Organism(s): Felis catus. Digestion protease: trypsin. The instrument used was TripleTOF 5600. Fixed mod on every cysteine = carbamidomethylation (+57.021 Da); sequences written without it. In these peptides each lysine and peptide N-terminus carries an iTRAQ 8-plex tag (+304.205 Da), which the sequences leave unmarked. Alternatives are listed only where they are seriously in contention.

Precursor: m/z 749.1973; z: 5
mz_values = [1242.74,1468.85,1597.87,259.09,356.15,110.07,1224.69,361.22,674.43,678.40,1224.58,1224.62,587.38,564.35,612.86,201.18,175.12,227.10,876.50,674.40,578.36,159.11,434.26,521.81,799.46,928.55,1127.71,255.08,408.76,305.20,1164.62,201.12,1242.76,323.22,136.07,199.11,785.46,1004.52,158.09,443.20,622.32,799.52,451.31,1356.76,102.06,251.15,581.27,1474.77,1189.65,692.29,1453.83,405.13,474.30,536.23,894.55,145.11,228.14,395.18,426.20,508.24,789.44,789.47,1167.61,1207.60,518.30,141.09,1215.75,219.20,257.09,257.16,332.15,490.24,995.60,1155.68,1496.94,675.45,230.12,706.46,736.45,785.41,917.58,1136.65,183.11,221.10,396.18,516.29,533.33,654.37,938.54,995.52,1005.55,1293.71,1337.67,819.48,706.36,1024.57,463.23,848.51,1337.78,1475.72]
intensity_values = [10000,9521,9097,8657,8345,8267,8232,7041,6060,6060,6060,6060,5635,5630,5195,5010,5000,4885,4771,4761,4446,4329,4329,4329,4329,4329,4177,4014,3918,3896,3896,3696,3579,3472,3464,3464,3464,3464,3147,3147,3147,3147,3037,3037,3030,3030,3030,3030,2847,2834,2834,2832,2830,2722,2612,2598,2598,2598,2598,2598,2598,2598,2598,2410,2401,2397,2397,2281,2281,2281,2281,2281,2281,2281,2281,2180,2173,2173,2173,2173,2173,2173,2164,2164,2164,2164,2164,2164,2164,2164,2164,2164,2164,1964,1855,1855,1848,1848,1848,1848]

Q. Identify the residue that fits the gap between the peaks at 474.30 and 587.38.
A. Between the peaks lies a gap of 113.08, matching leucine or isoleucine (L/I), for which the residue mass is 113.08.

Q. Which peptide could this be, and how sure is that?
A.
1. ELLREPLSPEEVQSVQEHLGYQSDSLLSVR - 0.99

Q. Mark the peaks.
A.
* 1242.74 = b8
* 1468.85 = b10
* 1597.87 = b11
* 356.15 = PEE internal
* 110.07 = immonium H
* 361.22 = y3
* 674.43 = y6
* 1224.62 = y11
* 587.38 = y5
* 612.86 = b8-H2O 2+
* 175.12 = y1
* 578.36 = b7 2+
* 434.26 = b1
* 521.81 = b6 2+
* 928.55 = b5-NH3
* 1127.71 = a7
* 408.76 = b4 2+
* 136.07 = immonium Y
* 1004.52 = y9
* 1474.77 = y13
* 474.30 = y4
* 789.44 = y7
* 1167.61 = y10
* 1207.60 = y11-NH3
* 257.16 = y2-NH3
* 1155.68 = b7

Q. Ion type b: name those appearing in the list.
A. b1, b4, b6, b7, b8, b10 and b11.